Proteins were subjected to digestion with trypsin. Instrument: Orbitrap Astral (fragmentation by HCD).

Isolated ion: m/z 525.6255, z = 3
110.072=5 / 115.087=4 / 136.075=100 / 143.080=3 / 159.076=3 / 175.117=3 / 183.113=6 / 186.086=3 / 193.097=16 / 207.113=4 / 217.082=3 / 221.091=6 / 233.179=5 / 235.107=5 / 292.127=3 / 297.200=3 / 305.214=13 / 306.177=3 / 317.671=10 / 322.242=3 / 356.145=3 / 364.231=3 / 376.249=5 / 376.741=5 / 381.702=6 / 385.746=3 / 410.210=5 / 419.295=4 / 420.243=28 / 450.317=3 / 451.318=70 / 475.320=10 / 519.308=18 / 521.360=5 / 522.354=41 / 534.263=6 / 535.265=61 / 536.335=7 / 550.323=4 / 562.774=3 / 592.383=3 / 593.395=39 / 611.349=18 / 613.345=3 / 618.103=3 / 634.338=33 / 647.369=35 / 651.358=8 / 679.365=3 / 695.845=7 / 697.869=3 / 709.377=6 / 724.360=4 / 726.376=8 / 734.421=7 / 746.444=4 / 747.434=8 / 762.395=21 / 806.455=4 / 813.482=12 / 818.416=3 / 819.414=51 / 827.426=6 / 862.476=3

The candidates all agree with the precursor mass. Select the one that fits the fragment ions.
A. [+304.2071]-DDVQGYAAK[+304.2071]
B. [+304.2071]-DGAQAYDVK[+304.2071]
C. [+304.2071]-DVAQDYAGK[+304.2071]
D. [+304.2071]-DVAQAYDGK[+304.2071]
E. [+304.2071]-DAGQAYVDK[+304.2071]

Choice A, [+304.2071]-DDVQGYAAK[+304.2071]. Matched b and y ion counts: 10 for A, 2 for B, 3 for C, 3 for D and 2 for E.

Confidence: 99%
Identified fragments:
Imm-Y 136.075
y1 451.318
b2 535.265
b5 819.414
y2 522.354
y3 593.395
b3 634.338
b1 420.243
b4 762.395
int. GY-CO 193.097
cleaved tag 305.214
y5 813.482
int. GY 221.091
int. YA 235.107
int. YA-CO 207.113
int. AA-CO 115.087
int. QG 186.086
y3++ 297.200
int. GYA 292.127
int. AA 143.080